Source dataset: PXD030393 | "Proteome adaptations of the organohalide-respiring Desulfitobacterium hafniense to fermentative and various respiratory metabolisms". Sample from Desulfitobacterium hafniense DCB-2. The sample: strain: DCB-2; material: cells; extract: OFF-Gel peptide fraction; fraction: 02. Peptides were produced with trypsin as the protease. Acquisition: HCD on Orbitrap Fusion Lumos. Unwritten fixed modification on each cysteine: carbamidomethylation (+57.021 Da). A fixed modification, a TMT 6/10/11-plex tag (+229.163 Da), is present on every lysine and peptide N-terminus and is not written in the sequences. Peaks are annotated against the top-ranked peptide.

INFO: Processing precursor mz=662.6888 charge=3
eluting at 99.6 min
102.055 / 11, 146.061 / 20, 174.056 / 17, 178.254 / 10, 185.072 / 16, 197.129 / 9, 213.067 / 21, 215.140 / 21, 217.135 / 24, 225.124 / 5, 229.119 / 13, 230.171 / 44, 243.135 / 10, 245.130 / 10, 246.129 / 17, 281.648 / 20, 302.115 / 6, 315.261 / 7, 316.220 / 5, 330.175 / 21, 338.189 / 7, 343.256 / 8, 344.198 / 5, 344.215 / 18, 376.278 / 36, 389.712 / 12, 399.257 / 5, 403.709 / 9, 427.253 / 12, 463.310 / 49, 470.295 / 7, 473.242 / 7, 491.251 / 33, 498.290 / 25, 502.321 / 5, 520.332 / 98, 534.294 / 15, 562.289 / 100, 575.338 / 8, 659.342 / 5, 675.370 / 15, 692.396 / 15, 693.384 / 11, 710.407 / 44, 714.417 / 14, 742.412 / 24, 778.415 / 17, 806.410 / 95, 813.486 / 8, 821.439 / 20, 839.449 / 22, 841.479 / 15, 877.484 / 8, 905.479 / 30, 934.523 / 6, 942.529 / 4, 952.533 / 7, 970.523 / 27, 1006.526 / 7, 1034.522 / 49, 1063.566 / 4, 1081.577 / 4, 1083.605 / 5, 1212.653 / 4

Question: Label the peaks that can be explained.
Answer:
376.278 y1
463.310 y2
520.332 y3
710.407 y4
839.449 y5
952.533 y6
1081.577 y7
344.215 b1
491.251 b2
562.289 b3
659.342 b4
806.410 b5
905.479 b6
1034.522 b7
502.321 y3-H2O
692.396 y4-H2O
693.384 y4-NH3
821.439 y5-H2O
934.523 y6-H2O
1063.566 y7-H2O
427.253 b2-CH4SO
473.242 b2-H2O
498.290 b3-CH4SO
742.412 b5-CH4SO
841.479 b6-CH4SO
970.523 b7-CH4SO
1083.605 b8-CH4SO
1212.653 b9-CH4SO
316.220 a1
534.294 a3
778.415 a5
877.484 a6
1006.526 a7
215.140 int. EL-CO
217.135 int. PF-CO
225.124 int. EL-H2O
229.119 int. VE
243.135 int. EL
245.130 int. PF
344.198 int. PFV
102.055 imm(E)
230.171 tag ion

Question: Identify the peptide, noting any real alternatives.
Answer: NM[+15.9949]APFVELEW[+3.9949]GSK, 0.90

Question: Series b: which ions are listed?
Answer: b1, b2, b3, b4, b5, b6 and b7.

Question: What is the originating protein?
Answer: D-lactate dehydrogenase (cytochrome) (Dhaf_3228, B8G1J4), residues 513 to 525.